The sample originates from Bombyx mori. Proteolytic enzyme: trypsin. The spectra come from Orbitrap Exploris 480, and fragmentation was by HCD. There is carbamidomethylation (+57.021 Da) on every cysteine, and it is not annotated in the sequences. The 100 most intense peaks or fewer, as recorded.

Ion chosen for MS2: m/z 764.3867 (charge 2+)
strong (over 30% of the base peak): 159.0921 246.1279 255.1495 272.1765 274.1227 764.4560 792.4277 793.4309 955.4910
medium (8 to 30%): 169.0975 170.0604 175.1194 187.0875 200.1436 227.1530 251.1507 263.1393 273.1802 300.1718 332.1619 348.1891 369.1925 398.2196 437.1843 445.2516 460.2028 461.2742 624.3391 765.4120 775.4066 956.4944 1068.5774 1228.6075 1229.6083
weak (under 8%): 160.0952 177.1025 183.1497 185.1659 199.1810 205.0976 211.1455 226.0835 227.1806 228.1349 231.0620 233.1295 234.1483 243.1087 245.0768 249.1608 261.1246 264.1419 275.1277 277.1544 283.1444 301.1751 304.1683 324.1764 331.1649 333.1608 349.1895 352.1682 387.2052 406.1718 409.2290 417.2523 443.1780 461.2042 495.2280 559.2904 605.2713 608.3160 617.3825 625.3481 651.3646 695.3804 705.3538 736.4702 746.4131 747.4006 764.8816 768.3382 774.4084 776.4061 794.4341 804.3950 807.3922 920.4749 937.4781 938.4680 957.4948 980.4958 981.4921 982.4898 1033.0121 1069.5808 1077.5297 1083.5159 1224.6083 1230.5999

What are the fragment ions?
234.1483 -> y2, 348.1891 -> y3, 461.2742 -> y4, 624.3391 -> y5, 695.3804 -> y6, 792.4277 -> y7, 955.4910 -> y8, 1068.5774 -> y9, 1228.6075 -> y10, 300.1718 -> b2, 460.2028 -> b3, 331.1649 -> y3-NH3, 775.4066 -> y7-NH3, 937.4781 -> y8-H2O, 938.4680 -> y8-NH3, 272.1765 -> a2, 169.0975 -> internal-PA, 228.1349 -> internal-LN, 233.1295 -> internal-YP-CO, 246.1279 -> internal-IC-CO, 249.1608 -> internal-IY-CO, 261.1246 -> internal-YP, 274.1227 -> internal-IC, 277.1544 -> internal-IY, 332.1619 -> internal-YPA, 387.2052 -> internal-ICI, 437.1843 -> internal-CIY, 495.2280 -> internal-YPAY, 559.2904 -> internal-PAYLN, 159.0921 -> imm. W, 160.0952 -> imm. W iso1, 273.1802 -> a2 iso1, 275.1277 -> internal-IC iso1, 301.1751 -> b2 iso1, 349.1895 -> y3 iso1, 461.2042 -> b3 iso1, 625.3481 -> y5 iso1, 776.4061 -> y7-NH3 iso1, 793.4309 -> y7 iso1, 794.4341 -> y7 iso2, 956.4944 -> y8 iso1, 957.4948 -> y8 iso2, 1069.5808 -> y9 iso1, 1229.6083 -> y10 iso1

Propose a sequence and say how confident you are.
WICIYPAYLNSK
Probability: 99%
Close rivals: none close

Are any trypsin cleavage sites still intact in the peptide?
Missed sites: 0.

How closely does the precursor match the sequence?
The theoretical m/z is 764.3869, which gives an error of -0.2 ppm.

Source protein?
Signal recognition particle 19 kDa protein (Q1HQ41), residues 20 to 31.